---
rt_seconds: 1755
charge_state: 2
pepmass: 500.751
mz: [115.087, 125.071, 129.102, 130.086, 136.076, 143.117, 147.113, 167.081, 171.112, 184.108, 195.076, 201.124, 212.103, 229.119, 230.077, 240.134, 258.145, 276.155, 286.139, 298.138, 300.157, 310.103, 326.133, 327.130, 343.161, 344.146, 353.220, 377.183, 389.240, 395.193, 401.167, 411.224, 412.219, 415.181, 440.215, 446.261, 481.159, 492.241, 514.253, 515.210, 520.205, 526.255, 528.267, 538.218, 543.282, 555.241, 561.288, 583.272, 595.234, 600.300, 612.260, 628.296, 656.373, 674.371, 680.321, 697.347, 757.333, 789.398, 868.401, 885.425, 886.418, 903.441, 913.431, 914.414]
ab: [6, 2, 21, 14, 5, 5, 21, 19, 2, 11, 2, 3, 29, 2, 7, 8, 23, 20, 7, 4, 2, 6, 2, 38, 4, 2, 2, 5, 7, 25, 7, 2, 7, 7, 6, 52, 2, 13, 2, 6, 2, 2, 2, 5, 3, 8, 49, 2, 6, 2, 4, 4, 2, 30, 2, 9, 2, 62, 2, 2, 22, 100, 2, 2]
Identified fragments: 147.113 [y_1 +K] | 276.155 [y_2 +E] | 389.240 [y_3 +L] | 446.261 [y_4 +G] | 561.288 [y_5 +D] | 674.371 [y_6 +I] | 789.398 [y_7 +D] | 903.441 [y_8 +N] | 212.103 [b_2 +PN] | 327.130 [b_3 +D] | 440.215 [b_4 +I] | 555.241 [b_5 +D] | 612.260 [b_6 +G] | 129.102 [y_1-H2O] | 130.086 [y_1-NH3] | 258.145 [y_2-H2O] | 543.282 [y_5-H2O] | 885.425 [y_8-H2O] | 886.418 [y_8-NH3] | 195.076 [b_2-NH3] | 310.103 [b_3-NH3] | 538.218 [b_5-NH3] | 595.234 [b_6-NH3] | 184.108 [a_2] | 412.219 [a_4] | 492.241 [prec-NH3^2] | 143.117 [internal-GL-CO] | 171.112 [internal-GL] | 201.124 [internal-DI-CO] | 229.119 [internal-DI] | 230.077 [internal-ND] | 286.139 [internal-IDG] | 300.157 [internal-GLE] | 343.161 [internal-NDI] | 344.146 [internal-DID] | 401.167 [internal-DIDG] | 415.181 [internal-DGLE]
Sequences that fit:
- PNDIDGLEK (0.99)
Mods: none | Calculated mass: 999.4873 Da | Share of listed intensity explained: 83% | Source protein: Serpin B13 (SERPINB13, Q9UIV8) | Protein positions: 249-257 | Protein's organism: Homo sapiens | Stretches of unproven order: none

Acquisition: This sample is of Homo sapiens origin. MS/MS fragmentation: HCD.